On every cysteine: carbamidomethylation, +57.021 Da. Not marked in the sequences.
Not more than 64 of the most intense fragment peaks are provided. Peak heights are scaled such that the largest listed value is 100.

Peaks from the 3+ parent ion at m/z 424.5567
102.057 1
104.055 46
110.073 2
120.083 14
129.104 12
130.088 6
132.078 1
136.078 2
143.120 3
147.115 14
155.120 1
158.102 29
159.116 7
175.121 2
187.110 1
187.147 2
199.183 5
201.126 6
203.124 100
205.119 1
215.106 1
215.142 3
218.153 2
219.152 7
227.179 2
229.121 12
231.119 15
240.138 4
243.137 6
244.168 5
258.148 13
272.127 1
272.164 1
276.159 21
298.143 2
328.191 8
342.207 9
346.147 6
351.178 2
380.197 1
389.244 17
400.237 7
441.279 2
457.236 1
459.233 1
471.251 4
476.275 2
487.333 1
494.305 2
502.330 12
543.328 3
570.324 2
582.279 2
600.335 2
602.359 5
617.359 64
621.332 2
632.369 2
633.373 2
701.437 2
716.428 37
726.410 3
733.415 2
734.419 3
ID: LEHYWPEAVK
Confidence in the match: 90%
Mods: none
Precursor error: +10.7 ppm
Explained intensity: 10%
Bond coverage: 5 of 9
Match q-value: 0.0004
Order not fixed by the main ion series: L1-E2, Y4-W5, P6-E7, A8-V9
Peak assignments: 147.115 y1, 159.116 y3^2, 272.164 y5^2, 243.137 b2, 380.197 b3, 129.104 y1-H2O, 130.088 y1-NH3, 215.142 a2, 102.057 Imm-E, 110.073 Imm-H, 136.078 Imm-Y
Probable second peptide in the scan: MVDIIEK (2+), giving 231.119 b2, 276.159 y2, 346.147 b3, 389.244 y3, 459.233 b4, 502.330 y4, 617.359 y5, 716.428 y6

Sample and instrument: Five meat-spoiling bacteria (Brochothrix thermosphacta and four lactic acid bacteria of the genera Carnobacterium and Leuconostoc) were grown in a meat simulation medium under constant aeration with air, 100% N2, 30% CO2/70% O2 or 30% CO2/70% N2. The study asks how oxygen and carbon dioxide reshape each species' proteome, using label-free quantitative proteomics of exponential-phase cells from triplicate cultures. Sample conditions: material: bacterial cells; medium: meat simulation medium; time: exponential growth phase. Digestion: trypsin. The measurements used Q Exactive HF-X as the mass spectrometer and HCD for fragmentation.